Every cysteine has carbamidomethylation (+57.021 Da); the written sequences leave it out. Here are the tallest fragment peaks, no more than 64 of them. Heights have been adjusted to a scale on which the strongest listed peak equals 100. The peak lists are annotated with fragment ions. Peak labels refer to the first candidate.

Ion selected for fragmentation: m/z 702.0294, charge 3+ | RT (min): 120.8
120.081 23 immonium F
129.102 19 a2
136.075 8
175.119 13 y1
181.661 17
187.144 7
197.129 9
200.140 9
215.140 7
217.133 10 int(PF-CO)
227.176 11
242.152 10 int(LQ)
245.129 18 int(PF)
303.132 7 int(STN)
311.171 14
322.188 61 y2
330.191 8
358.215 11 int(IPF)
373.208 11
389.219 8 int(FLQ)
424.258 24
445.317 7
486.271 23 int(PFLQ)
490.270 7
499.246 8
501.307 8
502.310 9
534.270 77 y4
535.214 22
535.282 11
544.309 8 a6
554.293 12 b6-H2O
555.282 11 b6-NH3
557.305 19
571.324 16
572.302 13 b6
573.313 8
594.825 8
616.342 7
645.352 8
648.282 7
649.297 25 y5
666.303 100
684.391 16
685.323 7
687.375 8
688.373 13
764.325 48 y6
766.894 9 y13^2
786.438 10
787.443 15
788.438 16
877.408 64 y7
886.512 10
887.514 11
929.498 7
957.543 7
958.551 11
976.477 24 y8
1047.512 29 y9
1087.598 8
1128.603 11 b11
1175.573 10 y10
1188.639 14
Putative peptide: GVSTNIPFLQAVLDDPDFR (0.99)
Molecular formula: C95H146N24O30; Calculated mass: 2103.0637 Da; Explained intensity: 51%; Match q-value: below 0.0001; Source protein: Pyruvate carboxylase (pca, I6YEU0); Taxon: Mycobacterium tuberculosis; Observed mass: 2103.066 Da; Residues the ladder does not order: G1-I6, P7-L9, P16-D17

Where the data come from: Source species: Mycobacterium tuberculosis H37Rv. Peptides were produced with trypsin as the protease. Data were collected on Orbitrap Eclipse.